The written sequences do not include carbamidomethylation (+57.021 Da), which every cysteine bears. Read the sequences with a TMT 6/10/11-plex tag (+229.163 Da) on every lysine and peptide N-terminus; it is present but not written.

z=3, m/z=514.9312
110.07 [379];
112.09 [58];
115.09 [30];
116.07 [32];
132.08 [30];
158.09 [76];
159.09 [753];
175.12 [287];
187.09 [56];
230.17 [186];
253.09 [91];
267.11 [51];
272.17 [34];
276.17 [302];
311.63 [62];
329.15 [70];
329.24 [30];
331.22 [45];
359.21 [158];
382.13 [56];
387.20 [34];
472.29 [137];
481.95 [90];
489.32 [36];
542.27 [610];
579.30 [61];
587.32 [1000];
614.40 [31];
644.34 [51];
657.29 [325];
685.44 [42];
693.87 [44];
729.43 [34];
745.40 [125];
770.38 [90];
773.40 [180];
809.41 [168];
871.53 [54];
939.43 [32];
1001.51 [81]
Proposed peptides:
* ELDWLDHETR: 0.99
Modifications: only the fixed ones | Error: +2.6 ppm | Share of listed intensity explained: 85% | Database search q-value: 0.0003 | Protein match: Uncharacterized protein (NEMVEDRAFT_v1g40134, A7SJV7) | Protein positions: 398-407
Peaks accounted for:
175.12	y1
276.17	y2
542.27	y4
657.29	y5
329.15	y5++
770.38	y6
359.21	b1
472.29	b2
587.32	b3
773.40	b4
1001.51	b6
158.09	y1-NH3
387.20	y3-H2O
939.43	y7-NH3
331.22	a1
745.40	a4
253.09	int(DH)
267.11	int(HE)
382.13	int(DHE)
110.07	imm. H
112.09	imm. R-NH3
159.09	imm. W
230.17	cleaved tag

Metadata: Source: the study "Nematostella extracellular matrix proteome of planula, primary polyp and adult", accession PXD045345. Species of origin: Nematostella vectensis. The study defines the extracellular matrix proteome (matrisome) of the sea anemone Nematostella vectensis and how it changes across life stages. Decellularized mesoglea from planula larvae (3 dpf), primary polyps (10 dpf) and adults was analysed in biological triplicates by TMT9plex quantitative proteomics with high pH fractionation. Sample details: material: decellularized mesoglea (extracellular matrix). Digestion enzyme: trypsin. These spectra were measured on Q Exactive.